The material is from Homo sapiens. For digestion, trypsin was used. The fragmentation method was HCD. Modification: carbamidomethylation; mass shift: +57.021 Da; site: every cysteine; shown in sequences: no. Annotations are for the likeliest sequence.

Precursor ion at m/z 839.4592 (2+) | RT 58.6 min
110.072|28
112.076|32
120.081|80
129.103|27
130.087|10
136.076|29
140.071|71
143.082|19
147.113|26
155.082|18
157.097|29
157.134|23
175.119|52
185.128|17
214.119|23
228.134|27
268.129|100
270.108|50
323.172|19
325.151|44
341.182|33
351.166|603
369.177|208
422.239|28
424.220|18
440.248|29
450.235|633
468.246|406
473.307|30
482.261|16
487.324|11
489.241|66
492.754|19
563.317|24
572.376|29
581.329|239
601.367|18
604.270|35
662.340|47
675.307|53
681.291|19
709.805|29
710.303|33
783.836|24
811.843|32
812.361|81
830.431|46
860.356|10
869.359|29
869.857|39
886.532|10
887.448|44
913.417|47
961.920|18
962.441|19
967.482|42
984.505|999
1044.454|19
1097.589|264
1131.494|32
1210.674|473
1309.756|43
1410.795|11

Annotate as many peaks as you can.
{"175.12": "y1", "662.34": "y5", "830.43": "y7", "887.45": "y8", "984.51": "y9", "492.75": "y9++", "1097.59": "y10", "1210.67": "y11", "1410.80": "y13", "140.07": "b1", "268.13": "b2", "369.18": "b3", "468.25": "b4", "581.33": "b5", "967.48": "y9-NH3", "351.17": "b3-H2O", "450.24": "b4-H2O", "563.32": "b5-H2O", "112.08": "a1", "341.18": "a3", "440.25": "a4", "155.08": "internal-PG", "323.17": "internal-PGPA", "120.08": "Imm-F"}

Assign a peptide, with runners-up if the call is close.
(ac)-PQTVILPGPAPWGFR (firm)

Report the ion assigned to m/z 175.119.
The ion at m/z 175.119 is y1, corresponding to the last residue (R), charge 1+.

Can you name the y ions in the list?
y1, y5, y7, y8, y9, y10, y11 and y13.

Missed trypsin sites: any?
No missed cleavages.